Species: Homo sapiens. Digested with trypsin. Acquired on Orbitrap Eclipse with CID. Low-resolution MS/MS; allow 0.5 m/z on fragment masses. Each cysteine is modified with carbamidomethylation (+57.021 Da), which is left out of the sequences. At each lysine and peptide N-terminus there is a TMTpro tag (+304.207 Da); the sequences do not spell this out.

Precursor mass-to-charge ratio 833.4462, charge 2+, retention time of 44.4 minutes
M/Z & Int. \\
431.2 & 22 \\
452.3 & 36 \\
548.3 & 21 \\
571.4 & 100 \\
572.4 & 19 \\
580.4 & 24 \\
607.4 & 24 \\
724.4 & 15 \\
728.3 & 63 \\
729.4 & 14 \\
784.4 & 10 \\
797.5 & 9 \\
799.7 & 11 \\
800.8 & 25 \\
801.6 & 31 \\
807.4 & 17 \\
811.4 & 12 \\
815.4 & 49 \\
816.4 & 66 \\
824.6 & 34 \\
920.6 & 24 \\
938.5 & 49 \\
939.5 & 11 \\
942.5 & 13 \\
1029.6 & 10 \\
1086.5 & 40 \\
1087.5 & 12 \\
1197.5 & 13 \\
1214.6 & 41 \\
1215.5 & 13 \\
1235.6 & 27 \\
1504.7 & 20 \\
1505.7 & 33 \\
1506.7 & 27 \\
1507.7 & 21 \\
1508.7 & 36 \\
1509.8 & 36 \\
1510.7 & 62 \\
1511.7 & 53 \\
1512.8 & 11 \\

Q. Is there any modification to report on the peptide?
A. None to report.

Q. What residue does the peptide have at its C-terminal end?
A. R, arginine.

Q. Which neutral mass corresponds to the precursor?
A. Take the m/z, subtract 1.00728, multiply what remains by 2, and you get 1664.878 Da.

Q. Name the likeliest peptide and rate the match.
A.
* FQGSTLPAEAANR: secure

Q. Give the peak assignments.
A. 431.2 -> y4; 452.3 -> b1; 580.4 -> b2; 724.4 -> b4; 728.3 -> y7; 729.4 -> y7 isotope; 797.5 -> a5; 807.4 -> b5-H2O; 824.6 -> precursor-H2O²⁺; 920.6 -> b6-H2O; 938.5 -> b6; 939.5 -> b6 isotope; 942.5 -> y9; 1029.6 -> y10; 1086.5 -> y11; 1087.5 -> y11 isotope; 1197.5 -> y12-NH3; 1214.6 -> y12; 1215.5 -> y12 isotope; 1235.6 -> b9